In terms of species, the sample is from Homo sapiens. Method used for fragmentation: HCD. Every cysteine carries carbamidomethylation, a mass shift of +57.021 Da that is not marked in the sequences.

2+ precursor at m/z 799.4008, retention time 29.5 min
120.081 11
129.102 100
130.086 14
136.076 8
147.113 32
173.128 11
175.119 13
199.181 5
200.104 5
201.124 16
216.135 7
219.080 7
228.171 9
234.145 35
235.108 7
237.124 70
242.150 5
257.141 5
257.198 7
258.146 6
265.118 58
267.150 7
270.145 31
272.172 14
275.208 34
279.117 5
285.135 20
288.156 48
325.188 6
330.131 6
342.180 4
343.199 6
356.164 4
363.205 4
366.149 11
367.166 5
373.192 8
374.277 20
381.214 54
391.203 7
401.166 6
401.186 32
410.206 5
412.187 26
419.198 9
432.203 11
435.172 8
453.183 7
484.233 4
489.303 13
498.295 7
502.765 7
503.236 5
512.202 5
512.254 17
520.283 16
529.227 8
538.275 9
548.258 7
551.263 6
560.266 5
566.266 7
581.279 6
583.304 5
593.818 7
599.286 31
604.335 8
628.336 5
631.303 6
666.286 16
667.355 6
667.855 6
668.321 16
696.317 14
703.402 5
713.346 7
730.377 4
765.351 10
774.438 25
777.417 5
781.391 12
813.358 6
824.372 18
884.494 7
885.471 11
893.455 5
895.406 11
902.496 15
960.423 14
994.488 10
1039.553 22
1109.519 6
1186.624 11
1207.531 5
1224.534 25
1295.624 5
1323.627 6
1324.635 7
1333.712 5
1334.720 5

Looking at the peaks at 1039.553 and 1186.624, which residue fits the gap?
The residue matching the gap of 147.071 is phenylalanine (F), residue mass 147.068.

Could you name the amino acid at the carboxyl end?
Lysine, written K.

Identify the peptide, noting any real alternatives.
TYFFHQAVDDVKK (very strong)

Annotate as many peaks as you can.
120.081: imm(F), 129.102: y1-18, 130.086: y1-17, 136.076: imm(Y), 147.113: y1, 237.124: a2, 257.198: y2-18, 265.118: b2, 275.208: y2, 330.131: internal-VDD, 343.199: y6-18^2+, 374.277: y3, 401.166: internal-AVDD, 412.187: b3, 432.203: internal-FFH, 484.233: internal-FHQA, 489.303: y4, 520.283: y9^2+, 560.266: internal-FFHQ, 593.818: y10^2+, 604.335: y5, 667.355: y11^2+, 667.855: y11^2+ 13C, 668.321: a5, 696.317: b5, 703.402: y6, 774.438: y7, 824.372: b6, 884.494: y8-18, 885.471: y8-17, 895.406: b7, 902.496: y8, 994.488: b8, 1039.553: y9, 1109.519: b9, 1186.624: y10, 1224.534: b10, 1323.627: b11, 1324.635: b11 13C, 1333.712: y11, 1334.720: y11 13C

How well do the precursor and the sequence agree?
Error -4.1 ppm vs. calculated m/z 799.4041.

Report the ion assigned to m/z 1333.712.
m/z 1333.712 is due to y11, that is, the last 11 residues (FFHQAVDDVKK), charge 1+.